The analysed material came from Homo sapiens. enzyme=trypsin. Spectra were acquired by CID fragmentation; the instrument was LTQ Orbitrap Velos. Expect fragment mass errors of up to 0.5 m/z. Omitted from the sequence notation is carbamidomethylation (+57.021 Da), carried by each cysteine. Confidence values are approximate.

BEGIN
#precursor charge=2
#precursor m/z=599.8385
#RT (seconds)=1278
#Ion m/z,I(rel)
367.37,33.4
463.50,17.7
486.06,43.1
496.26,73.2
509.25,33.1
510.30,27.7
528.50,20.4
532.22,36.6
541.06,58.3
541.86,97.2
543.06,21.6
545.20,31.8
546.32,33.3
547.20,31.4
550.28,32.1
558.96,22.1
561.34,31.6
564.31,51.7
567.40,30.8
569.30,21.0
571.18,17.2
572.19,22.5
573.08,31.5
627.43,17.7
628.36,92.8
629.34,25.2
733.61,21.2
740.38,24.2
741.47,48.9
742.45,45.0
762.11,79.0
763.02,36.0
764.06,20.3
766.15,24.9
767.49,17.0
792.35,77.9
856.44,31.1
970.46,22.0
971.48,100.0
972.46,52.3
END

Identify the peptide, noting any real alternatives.
VQDDIK(+4.03)ESVR(+6.02) (99%)

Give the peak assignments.
971.48 y8, 628.36 y5, 496.26 y4, 972.46 y8+i, 741.47 y6, 550.28 y9²⁺, 856.44 y7, 629.34 y5+i, 571.18 b5

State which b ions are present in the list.
b5.

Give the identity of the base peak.
Assignment for m/z 971.48: y8, i.e. the last 8 residues (DDIKESVR), charge 1+.

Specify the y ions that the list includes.
y4, y5, y6, y7, y8 and y9.